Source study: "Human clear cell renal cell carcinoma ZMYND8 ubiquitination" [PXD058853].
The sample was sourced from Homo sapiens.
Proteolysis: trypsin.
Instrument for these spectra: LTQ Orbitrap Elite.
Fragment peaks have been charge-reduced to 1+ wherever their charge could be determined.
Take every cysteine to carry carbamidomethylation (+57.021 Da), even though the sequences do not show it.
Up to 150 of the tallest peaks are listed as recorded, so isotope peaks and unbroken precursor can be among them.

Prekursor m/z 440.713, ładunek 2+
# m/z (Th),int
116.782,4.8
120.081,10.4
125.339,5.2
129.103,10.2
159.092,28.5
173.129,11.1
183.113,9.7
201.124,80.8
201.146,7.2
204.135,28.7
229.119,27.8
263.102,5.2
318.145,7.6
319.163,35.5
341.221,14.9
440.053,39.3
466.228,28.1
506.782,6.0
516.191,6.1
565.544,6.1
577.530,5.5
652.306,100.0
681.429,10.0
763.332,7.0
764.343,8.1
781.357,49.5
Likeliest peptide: VEWFDGK
P(correct): 0.99
Calculated mass: 879.4127 Da
Bonds covered: 5 of 6
Protein: RNA-binding protein EWS (EWSR1, Q01844)
Measured neutral mass: 879.411 Da
Specificity: one end was not made by the enzyme
Ion assignments:
204.14	y2
319.16	y3
466.23	y4
652.31	y5
781.36	y6
229.12	b2
129.10	y1-18
318.15	y5-17^2+
763.33	y6-18
201.12	a2
263.10	int(FD)
120.08	imm(F)
159.09	imm(W)